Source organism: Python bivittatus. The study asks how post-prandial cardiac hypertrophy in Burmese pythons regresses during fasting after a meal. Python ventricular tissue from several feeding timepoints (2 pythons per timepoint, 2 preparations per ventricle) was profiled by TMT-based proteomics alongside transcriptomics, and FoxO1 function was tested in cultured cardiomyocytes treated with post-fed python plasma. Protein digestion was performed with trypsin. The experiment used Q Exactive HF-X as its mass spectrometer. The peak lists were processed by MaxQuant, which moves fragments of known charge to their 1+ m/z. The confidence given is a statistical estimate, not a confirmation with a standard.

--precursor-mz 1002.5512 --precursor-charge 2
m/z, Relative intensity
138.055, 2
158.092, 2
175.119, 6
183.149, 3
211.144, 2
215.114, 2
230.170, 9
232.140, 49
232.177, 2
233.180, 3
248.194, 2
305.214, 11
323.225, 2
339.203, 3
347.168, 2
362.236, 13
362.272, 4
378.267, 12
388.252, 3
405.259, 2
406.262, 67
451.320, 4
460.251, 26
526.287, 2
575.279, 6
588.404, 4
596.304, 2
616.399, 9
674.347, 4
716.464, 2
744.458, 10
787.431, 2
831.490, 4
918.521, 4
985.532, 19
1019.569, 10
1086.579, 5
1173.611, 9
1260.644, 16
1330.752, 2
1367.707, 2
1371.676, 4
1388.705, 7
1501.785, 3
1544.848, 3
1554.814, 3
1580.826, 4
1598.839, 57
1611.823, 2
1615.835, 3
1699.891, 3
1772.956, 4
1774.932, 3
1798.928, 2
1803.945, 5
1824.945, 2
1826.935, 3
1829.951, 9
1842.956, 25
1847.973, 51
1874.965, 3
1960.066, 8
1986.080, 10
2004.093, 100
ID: [TMTpro]-TPLQSSTPTIVDLDGR 99%
Elemental formula: C80[13C]7H147N21[15N]2O30
Calculated monoisotopic mass: 2003.0860 Da
Intensity explained: 72%
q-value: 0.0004
Protein: Pyruvate dehydrogenase phosphatase regulatory subunit, mitochondrial (PDPR, A0A9F2R8W8)
Organism: Python bivittatus
Neutral mass: 2003.088 Da
Order taken from the database: P8-T9
Assigned peaks: y1-NH3 158.092; y1 175.119; int. PL-CO 183.149; int. PL 211.144; y2-NH3 215.114; y2 232.140; intact tag 305.214; int. PLQ 339.203; y3 347.168; a1 378.267; b1 406.262; y4 460.251; int. PTIVD 526.287; y5 575.279; a3 588.404; b3 616.399; y6 674.347; a4 716.464; b4 744.458; y7 787.431; b5 831.490; b6 918.521; y9 985.532; b7 1019.569; y10 1086.579; y11 1173.611; y12 1260.644; b10 1330.752; y13-NH3 1371.676; y13 1388.705; y14 1501.785; b12 1544.848; y15-H2O 1580.826; y15 1598.839; b14 1772.956; parent 2004.093